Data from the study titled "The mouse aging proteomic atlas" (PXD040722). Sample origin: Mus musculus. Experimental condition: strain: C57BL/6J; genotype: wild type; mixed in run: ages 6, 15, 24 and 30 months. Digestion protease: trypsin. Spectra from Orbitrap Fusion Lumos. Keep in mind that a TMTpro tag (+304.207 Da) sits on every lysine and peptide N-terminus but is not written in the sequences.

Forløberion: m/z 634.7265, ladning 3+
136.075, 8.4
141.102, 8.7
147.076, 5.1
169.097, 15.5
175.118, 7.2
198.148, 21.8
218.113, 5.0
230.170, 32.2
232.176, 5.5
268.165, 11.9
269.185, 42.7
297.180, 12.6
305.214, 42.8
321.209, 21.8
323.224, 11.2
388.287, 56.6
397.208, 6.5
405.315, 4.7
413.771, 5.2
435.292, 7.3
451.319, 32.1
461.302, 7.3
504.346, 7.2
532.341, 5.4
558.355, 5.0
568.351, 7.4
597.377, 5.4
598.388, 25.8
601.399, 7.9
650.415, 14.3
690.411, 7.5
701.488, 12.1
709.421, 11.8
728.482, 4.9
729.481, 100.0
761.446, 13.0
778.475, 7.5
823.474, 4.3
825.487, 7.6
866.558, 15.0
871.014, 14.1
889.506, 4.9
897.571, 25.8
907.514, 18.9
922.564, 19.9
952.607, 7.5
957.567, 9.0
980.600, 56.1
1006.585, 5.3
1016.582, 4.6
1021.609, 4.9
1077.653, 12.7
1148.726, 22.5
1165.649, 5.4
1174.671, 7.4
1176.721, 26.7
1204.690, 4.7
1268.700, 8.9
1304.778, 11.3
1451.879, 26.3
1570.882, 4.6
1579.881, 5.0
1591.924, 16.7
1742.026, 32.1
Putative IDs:
1. KENPVQFK, probability 0.99
Calculated mass: 1901.1556 Da | Error: +1.1 ppm | Bond coverage: 7 of 7 | Protein match: Ezrin (Ezr, P26040) | Position in protein: 72-79 | Observed mass: 1901.158 Da | Residues the ladder does not order: none
Identified fragments: 305.214 (intact tag) | 451.319 (y1) | 598.388 (y2) | 709.421 (y3-17) | 866.558 (b2) | 922.564 (y5) | 952.607 (a3) | 980.600 (b3) | 1077.653 (b4) | 1148.726 (a5) | 1165.649 (y7) | 1176.721 (b5) | 1304.778 (b6)